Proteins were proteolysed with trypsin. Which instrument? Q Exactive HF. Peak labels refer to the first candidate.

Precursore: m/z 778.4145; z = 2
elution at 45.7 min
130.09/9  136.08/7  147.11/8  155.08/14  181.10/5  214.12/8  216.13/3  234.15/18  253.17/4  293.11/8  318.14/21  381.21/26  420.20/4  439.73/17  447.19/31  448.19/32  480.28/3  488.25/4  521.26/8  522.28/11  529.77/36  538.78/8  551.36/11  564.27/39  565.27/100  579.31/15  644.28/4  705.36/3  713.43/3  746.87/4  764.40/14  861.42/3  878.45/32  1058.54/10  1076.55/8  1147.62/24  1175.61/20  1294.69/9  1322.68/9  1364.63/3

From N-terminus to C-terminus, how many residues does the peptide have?
13 residues in total.

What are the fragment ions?
| m/z | ion |
|---|---|
| 130.09 | y1-NH3 |
| 147.11 | y1 |
| 216.13 | y2-H2O |
| 234.15 | y2 |
| 253.17 | b2-NH3 |
| 381.21 | y3 |
| 439.73 | b7^2 |
| 480.28 | y4 |
| 488.25 | b8^2 |
| 522.28 | b4 |
| 529.77 | b9-H2O^2 |
| 538.78 | b9^2 |
| 579.31 | b10-H2O^2 |
| 705.36 | b12^2 |
| 764.40 | b6 |
| 861.42 | b7-NH3 |
| 878.45 | b7 |
| 1058.54 | b9-H2O |
| 1076.55 | b9 |
| 1147.62 | a10 |
| 1175.61 | b10 |
| 1294.69 | a11 |
| 1322.68 | b11 |

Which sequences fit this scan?
#1 LRHDLENPTVFSK - 0.99

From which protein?
NAD(P)H-dependent oxidoreductase 1 (KK1_027010, A0A151S8E5), residues 124 to 136.

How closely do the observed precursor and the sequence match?
Calculation gives m/z 778.4150, hence an error of -0.6 ppm.